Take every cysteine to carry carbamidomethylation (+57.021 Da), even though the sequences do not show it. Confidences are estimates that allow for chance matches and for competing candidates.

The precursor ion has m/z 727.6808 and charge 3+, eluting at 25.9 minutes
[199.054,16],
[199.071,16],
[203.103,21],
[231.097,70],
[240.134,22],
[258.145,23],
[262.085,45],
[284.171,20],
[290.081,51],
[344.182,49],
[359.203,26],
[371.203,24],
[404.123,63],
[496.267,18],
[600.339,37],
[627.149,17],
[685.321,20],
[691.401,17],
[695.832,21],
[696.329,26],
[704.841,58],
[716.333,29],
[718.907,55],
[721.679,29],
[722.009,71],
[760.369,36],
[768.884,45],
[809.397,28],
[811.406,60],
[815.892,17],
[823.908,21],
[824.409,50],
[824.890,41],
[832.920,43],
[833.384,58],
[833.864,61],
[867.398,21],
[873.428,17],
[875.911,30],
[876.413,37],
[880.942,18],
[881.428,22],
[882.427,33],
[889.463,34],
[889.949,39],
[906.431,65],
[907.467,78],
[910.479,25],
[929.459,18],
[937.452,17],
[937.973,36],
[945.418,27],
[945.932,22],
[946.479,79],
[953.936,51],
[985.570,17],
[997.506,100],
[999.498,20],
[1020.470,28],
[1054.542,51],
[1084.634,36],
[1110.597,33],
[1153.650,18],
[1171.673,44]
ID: CENIQKPLSSVQENIQQK, carrying a calcium ion in place of two protons (+37.947 Da) at an undetermined site, weak, 40%
Interpreted peaks:
[199.054,16] "unassigned",
[199.071,16] "unassigned",
[203.103,21] "unassigned",
[231.097,70] "unassigned",
[240.134,22] "unassigned",
[258.145,23] "y2-NH3",
[262.085,45] "a2",
[284.171,20] "unassigned",
[290.081,51] "b2",
[344.182,49] "unassigned",
[359.203,26] "unassigned",
[371.203,24] "unassigned",
[404.123,63] "b3",
[496.267,18] "unassigned",
[600.339,37] "unassigned",
[627.149,17] "unassigned",
[685.321,20] "unassigned",
[691.401,17] "unassigned",
[695.832,21] "y12-H2O++",
[696.329,26] "y12-NH3++",
[704.841,58] "y12++",
[716.333,29] "unassigned",
[718.907,55] "unassigned",
[721.679,29] "prec-H2O+++",
[722.009,71] "prec-NH3+++",
[760.369,36] "y13-NH3++",
[768.884,45] "y13++",
[809.397,28] "unassigned",
[811.406,60] "unassigned",
[815.892,17] "unassigned",
[823.908,21] "y14-H2O++",
[824.409,50] "y14-NH3++",
[824.890,41] "unassigned",
[832.920,43] "y14++",
[833.384,58] "unassigned",
[833.864,61] "unassigned",
[867.398,21] "unassigned",
[873.428,17] "unassigned",
[875.911,30] "unassigned",
[876.413,37] "unassigned",
[880.942,18] "y15-NH3++",
[881.428,22] "unassigned",
[882.427,33] "unassigned",
[889.463,34] "y15++",
[889.949,39] "unassigned",
[906.431,65] "unassigned",
[907.467,78] "unassigned",
[910.479,25] "unassigned",
[929.459,18] "unassigned",
[937.452,17] "unassigned",
[937.973,36] "y16-NH3++",
[945.418,27] "b16-NH3++",
[945.932,22] "unassigned",
[946.479,79] "y16++",
[953.936,51] "b16++",
[985.570,17] "unassigned",
[997.506,100] "unassigned",
[999.498,20] "unassigned",
[1020.470,28] "unassigned",
[1054.542,51] "unassigned",
[1084.634,36] "unassigned",
[1110.597,33] "unassigned",
[1153.650,18] "unassigned",
[1171.673,44] "unassigned"

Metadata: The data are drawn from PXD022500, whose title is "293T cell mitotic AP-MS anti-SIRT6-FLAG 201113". Sample: Homo sapiens. The digesting enzyme was trypsin. Mass spectrometer: Q Exactive HF. Fragmentation method: HCD.